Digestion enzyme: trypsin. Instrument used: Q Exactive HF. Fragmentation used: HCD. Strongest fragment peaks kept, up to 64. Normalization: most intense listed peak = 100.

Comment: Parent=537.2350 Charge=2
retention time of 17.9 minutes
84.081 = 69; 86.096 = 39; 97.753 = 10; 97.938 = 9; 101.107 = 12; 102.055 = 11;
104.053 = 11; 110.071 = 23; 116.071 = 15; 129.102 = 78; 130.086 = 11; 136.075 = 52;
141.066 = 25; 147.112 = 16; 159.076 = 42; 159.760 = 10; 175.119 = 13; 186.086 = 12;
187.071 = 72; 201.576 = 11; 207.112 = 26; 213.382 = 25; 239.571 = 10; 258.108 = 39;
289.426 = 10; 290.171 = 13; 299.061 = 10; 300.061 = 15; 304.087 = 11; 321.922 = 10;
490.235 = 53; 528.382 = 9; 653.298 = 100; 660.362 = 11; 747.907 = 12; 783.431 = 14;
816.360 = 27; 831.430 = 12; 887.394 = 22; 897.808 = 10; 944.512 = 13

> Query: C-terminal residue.
Arginine, written R.

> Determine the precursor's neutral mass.
1072.455 Da, the result of (m/z minus 1.00728) times 2.

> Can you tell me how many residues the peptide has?
A total of 9 residues.

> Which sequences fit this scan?
GEAYYSNNR (99%)

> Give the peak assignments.
102.055 imm. E, 136.075 imm. Y, 159.076 a2, 175.119 y1, 187.071 b2, 258.108 b3, 490.235 y4, 653.298 y5, 816.360 y6, 887.394 y7

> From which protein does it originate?
Oxidoreductase (CJ263_01750, A0A223V2H0, Maribacter cobaltidurans), residues 190 to 198 (shared; other genes: 1).